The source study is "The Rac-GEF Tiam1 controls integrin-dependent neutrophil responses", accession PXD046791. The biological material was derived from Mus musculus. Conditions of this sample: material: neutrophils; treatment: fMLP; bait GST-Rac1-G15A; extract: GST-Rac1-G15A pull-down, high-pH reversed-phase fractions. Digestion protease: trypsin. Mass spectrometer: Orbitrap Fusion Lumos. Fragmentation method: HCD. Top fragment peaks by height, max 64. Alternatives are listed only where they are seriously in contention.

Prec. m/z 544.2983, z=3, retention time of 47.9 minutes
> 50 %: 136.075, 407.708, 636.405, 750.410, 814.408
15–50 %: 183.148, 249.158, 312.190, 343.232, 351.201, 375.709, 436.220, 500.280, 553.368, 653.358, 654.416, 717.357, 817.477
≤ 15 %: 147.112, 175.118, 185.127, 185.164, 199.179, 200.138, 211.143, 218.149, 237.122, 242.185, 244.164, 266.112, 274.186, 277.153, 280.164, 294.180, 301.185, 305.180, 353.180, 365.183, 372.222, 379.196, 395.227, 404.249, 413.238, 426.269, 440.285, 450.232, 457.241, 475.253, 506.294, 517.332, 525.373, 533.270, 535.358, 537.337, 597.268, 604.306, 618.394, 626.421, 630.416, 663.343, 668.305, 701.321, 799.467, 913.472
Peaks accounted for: 147.112 (y1 +K); 218.149 (y2 +A); 365.183 (y3 +M(ox)); 436.220 (y4 +A); 717.357 (y7 +Q(-nh3)GL); 814.408 (y8 +P); 407.708 (y8++); 242.185 (b2 +KL); 343.232 (b3 +T); 440.285 (b4 +P); 553.368 (b5 +I); 654.416 (b6 +T); 817.477 (b7 +Y); 200.138 (y2-H2O); 301.185 (y3-CH4SO); 372.222 (y4-CH4SO); 653.358 (y7-CH4SO); 750.410 (y8-CH4SO); 375.709 (y8-CH4SO++); 913.472 (y9-CH4SO); 535.358 (b5-H2O); 636.405 (b6-H2O); 799.467 (b7-H2O); 525.373 (a5); 626.421 (a6); 183.148 (internal PI-CO); 185.127 (internal LA); 211.143 (internal PI); 266.112 (internal PQ(-nh3)G); 294.180 (internal LTP-H2O); 312.190 (internal LTP); 353.180 (internal Q(-nh3)GLA); 379.196 (internal PQ(-nh3)GL); 413.238 (internal TPIT); 450.232 (internal PQ(-nh3)GLA); 475.253 (internal PITY); 597.268 (internal PQ(-nh3)GLAM(ox)); 136.075 (Imm-Y)
Top hit: KLTPITYPQ(-nh3)GLAM(ox)AK (moderate, 70%)
Observed mass: 1629.873 Da